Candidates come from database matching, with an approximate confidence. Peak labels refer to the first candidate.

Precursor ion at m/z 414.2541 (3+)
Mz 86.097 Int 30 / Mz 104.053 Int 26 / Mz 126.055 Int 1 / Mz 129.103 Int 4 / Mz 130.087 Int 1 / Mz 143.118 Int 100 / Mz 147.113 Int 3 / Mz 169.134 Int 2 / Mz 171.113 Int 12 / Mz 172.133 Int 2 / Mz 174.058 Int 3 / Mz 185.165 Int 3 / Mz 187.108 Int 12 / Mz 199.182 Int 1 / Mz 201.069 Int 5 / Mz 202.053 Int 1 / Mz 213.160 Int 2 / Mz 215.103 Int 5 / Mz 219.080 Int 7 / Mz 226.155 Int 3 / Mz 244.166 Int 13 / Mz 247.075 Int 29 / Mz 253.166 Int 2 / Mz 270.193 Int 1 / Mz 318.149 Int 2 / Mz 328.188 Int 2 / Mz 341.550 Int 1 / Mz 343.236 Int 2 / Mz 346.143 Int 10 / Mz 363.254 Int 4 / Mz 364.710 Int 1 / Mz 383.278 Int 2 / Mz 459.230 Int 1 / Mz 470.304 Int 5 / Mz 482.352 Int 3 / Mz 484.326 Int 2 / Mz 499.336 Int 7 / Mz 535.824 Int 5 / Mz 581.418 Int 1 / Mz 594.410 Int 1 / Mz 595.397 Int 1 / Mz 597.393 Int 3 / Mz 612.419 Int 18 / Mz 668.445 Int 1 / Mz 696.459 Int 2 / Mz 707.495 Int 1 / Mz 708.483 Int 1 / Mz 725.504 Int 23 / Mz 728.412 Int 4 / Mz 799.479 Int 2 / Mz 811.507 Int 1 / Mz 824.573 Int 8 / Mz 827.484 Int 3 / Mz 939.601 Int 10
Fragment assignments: y1 +K 147.113 | y2 +P 244.166 | y3 +V 343.236 | y4 +R 499.336 | y5 +I 612.419 | y6 +L 725.504 | y6(2+) 363.254 | y7 +V 824.573 | y8 +D 939.601 | y8(2+) 470.304 | y9(2+) +M 535.824 | b2 +GI 171.113 | y1-H2O 129.103 | y1-NH3 130.087 | y2-H2O 226.155 | y5-NH3 595.397 | y6-NH3 708.483 | a2 143.118 | internal-VL-CO 185.165 | internal-DV-CO 187.108 | internal-VL 213.160 | internal-DV 215.103 | internal-MD-CO 219.080 | internal-MD 247.075 | internal-IR 270.193 | internal-DVL 328.188 | internal-MDV 346.143 | internal-LIR 383.278 | internal-IMDV 459.230 | immonium L/I 86.097 | immonium M 104.053
Sequences that fit:
1. GIMDVLIRVPK, 0.99
Modifications: none
Calculated mass: 1239.7373 Da
Mass error: +2.5 ppm
Explained intensity: 88%
Bonds covered: 9 of 10
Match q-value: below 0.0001
Order taken from the database: G1-I2

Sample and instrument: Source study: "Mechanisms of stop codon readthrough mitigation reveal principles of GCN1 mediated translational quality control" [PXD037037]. Species listed for the study: Caenorhabditis elegans and Homo sapiens. Protein digestion was performed with trypsin. Measured on Q Exactive HF (HCD).